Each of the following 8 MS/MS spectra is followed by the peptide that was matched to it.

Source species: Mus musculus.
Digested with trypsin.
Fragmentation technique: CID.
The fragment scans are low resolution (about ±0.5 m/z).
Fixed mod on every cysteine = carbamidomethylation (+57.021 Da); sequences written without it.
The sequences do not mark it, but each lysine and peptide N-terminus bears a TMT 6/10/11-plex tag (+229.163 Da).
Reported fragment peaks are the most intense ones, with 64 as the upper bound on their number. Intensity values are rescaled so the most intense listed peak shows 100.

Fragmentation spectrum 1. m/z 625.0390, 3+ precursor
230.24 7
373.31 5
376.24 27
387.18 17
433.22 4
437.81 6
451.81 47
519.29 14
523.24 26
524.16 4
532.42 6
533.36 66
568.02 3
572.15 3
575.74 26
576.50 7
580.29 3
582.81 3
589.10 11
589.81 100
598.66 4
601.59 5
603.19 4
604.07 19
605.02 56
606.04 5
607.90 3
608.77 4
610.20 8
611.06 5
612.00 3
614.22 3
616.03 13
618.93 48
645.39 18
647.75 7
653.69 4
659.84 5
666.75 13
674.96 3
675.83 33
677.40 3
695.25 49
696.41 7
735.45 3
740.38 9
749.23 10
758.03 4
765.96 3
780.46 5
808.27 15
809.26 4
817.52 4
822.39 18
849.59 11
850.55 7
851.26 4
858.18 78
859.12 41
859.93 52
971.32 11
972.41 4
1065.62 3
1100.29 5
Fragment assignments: 376.24 [y1], 523.24 [y2], 695.25 [y4], 808.27 [y5], 971.32 [y6], 387.18 [b3(2+)], 451.81 [b4(2+)], 1065.62 [b5], 533.36 [b5(2+)], 589.81 [b6(2+)], 675.83 [b8(2+)], 749.23 [b9(2+)], 666.75 [b8-H2O(2+)], 740.38 [b9-H2O(2+)], 618.93 [p-H2O(3+)], 524.16 [y2+i], 696.41 [y4+i], 809.26 [y5+i], 972.41 [y6+i]
Likeliest peptide: GKEEYIATFK
Match confidence: near certain
Also possible: none found
Modified residues: only the fixed ones | Matched intensity: 49% | Taxon: Mus musculus | Residues the ladder does not order: G1-E3, A7-T8

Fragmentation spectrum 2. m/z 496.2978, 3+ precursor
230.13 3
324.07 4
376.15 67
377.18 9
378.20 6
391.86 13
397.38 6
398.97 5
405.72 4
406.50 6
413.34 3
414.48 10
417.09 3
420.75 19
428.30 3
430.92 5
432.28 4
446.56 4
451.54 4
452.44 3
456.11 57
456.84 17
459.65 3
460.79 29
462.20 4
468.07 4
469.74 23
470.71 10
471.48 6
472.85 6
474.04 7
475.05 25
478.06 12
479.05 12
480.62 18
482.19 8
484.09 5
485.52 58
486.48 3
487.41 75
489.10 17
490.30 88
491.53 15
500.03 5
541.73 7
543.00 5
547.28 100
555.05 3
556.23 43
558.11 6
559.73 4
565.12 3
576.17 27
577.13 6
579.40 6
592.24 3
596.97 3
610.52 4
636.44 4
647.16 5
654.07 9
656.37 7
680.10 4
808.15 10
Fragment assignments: 376.15 [y1], 489.10 [y2], 576.17 [y3], 647.16 [y4], 417.09 [y5(2+)], 654.07 [b5], 420.75 [b6(2+)], 456.11 [b7(2+)], 556.23 [b9(2+)], 547.28 [b9-H2O(2+)], 490.30 [p-H2O(3+)], 377.18 [y1+i], 577.13 [y3+i]
Likeliest peptide: QPAGAWASIK
Match confidence: near certain
Also possible: none found
Modified residues: only the fixed ones | Matched intensity: 47% | Taxon: Mus musculus | Residues the ladder does not order: Q1-A5

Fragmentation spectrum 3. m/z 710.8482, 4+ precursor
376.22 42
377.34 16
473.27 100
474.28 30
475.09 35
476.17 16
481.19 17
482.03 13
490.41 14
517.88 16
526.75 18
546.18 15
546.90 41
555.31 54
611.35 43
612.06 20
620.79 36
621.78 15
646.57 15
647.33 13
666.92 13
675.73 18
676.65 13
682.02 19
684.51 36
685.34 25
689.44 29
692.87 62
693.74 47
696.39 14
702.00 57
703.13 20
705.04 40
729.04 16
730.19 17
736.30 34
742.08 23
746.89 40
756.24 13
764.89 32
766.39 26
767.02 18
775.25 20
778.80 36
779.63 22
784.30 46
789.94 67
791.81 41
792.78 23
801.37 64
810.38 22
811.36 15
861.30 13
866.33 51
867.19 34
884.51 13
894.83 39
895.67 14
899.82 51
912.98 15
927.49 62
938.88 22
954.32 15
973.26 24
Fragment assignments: 376.22 [y1], 473.27 [y2], 729.04 [y12(2+)], 810.38 [y13(2+)], 736.30 [b11(2+)], 866.33 [b13(2+)], 894.83 [b14(2+)], 474.28 [y2+i]
Likeliest peptide: ESAEFSVLEYSEMGSSFNGSPK
Match confidence: very likely
Also possible: none found
Modified residues: only the fixed ones | Matched intensity: 18% | Taxon: Mus musculus | Residues the ladder does not order: E1-E9, E12-M13, S15-S20

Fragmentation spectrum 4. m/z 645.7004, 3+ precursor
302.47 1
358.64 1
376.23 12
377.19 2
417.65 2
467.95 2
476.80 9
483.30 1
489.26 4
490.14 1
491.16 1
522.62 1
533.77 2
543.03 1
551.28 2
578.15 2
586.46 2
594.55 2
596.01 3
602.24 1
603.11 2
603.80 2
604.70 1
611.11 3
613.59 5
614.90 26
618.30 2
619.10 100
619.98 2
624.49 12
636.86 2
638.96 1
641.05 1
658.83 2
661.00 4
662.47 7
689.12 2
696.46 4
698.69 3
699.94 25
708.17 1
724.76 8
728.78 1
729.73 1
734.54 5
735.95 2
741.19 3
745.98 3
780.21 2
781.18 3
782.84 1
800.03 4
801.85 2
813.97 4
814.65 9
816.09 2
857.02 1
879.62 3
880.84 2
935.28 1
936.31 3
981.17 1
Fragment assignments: 603.80 [b10(2+)]
Likeliest peptide: AAHLLVLTASDAGDPVR
Match confidence: very likely
Also possible: none found
Modified residues: only the fixed ones | Matched intensity: 1% | Taxon: Mus musculus | Residues the ladder does not order: A1-S10, D11-R17

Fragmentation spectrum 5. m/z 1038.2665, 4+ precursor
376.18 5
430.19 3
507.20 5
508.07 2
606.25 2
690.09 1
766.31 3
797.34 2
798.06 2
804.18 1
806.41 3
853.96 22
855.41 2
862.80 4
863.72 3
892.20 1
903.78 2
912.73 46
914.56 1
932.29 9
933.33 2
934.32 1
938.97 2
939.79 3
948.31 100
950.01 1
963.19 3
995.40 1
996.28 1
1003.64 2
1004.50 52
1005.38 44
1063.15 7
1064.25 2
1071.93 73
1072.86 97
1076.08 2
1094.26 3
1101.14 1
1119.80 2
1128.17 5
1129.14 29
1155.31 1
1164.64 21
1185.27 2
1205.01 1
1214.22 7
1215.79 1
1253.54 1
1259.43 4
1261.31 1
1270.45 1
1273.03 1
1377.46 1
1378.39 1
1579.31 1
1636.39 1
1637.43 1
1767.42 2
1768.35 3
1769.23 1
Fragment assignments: 376.18 [y1], 507.20 [y2], 766.31 [y4], 1071.93 [y17(2+)], 430.19 [b2], 932.29 [b6], 806.41 [b12(2+)], 862.80 [b13(2+)], 1004.50 [b16(2+)], 1063.15 [y17-H2O(2+)], 853.96 [b13-H2O(2+)], 508.07 [y2+i], 933.33 [b6+i]
Likeliest peptide: SLPYNQPGTCYTLVALPTEDPTAVACTFSCVMK
Match confidence: very likely
Also possible: none found
Modified residues: only the fixed ones | Matched intensity: 31% | Taxon: Mus musculus | Residues the ladder does not order: S1-L2, P3-Q6, P7-T12, V14-L16, P17-S29, C30-V31

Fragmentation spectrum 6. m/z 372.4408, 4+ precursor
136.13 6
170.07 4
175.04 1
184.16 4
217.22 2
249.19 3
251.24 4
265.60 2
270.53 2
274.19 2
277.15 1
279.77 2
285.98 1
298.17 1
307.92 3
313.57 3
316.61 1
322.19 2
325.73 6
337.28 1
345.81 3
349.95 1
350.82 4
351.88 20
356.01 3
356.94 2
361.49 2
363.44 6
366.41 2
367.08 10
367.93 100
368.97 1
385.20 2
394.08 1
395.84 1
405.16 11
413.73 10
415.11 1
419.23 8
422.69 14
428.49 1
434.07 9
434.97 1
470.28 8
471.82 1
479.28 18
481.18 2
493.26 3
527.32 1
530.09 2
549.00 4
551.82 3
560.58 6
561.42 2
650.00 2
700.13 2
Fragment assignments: 434.07 [y3], 549.00 [y4], 325.73 [y5(2+)], 422.69 [y7(2+)], 479.28 [y8(2+)], 560.58 [y9(2+)], 367.08 [b1], 184.16 [b1(2+)], 322.19 [b3(2+)], 350.82 [b4(2+)], 419.23 [b5(2+)], 351.88 [b7(3+)], 405.16 [b8(3+)], 413.73 [y7-H2O(2+)], 367.93 [p-H2O(4+)], 136.13 [imm. Y], 434.97 [y3+i]
Likeliest peptide: HYLGHTDCVR
Match confidence: near certain
Also possible: none found
Modified residues: only the fixed ones | Matched intensity: 73% | Taxon: Mus musculus | Residues the ladder does not order: V9-R10

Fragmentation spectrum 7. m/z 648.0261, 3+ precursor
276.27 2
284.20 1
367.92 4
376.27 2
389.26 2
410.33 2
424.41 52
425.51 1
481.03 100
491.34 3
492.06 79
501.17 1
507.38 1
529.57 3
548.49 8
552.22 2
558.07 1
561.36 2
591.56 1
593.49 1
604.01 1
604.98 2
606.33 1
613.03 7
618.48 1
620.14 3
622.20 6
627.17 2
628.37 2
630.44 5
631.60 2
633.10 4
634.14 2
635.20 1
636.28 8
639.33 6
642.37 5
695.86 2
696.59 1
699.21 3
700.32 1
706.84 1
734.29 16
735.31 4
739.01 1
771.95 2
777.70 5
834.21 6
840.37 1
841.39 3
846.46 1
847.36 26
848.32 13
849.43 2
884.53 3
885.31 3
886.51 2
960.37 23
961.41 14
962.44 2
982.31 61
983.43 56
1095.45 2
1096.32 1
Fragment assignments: 389.26 [y3], 552.22 [y4], 699.21 [y5], 885.31 [y7], 982.31 [y8], 492.06 [y8(2+)], 1095.45 [y9], 548.49 [y9(2+)], 620.14 [b3], 734.29 [b4], 847.36 [b5], 424.41 [b5(2+)], 960.37 [b6], 622.20 [b9(2+)], 695.86 [b10(2+)], 884.53 [b13(2+)], 700.32 [y5+i], 735.31 [b4+i], 848.32 [b5+i], 961.41 [b6+i], 1096.32 [y9+i]
Likeliest peptide: NYLNILPGEFYITR
Match confidence: near certain
Also possible: none found
Modified residues: only the fixed ones | Matched intensity: 56% | Residues the ladder does not order: N1-L3, G8-E9, I12-T13

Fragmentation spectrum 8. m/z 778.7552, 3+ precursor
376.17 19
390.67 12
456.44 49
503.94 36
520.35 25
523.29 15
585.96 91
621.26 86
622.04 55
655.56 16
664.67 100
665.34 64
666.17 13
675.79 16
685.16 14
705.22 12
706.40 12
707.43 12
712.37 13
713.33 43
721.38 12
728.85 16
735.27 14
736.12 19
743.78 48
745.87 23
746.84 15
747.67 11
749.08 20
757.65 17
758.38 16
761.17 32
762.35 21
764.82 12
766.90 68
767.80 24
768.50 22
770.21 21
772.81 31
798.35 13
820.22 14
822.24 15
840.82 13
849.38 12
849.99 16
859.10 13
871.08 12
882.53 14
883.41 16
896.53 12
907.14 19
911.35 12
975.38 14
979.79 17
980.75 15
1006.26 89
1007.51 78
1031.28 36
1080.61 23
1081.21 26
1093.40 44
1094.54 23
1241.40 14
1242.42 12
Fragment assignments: 822.24 [y7], 1006.26 [y9], 503.94 [y9(2+)], 1093.40 [y10], 712.37 [y13(2+)], 798.35 [b6], 621.26 [b10(2+)], 664.67 [b11(2+)], 713.33 [b12(2+)], 859.10 [b15(2+)], 1031.28 [b18(2+)], 1080.61 [b19(2+)], 772.81 [p-H2O(3+)], 1094.54 [y10+i]
Likeliest peptide: ASPLSLLQMASPSGFCALVR
Match confidence: very likely
Also possible: none found
Modified residues: only the fixed ones | Matched intensity: 33% | Taxon: Mus musculus | Residues the ladder does not order: A1-L6, Q8-A10, G14-F15, C16-L18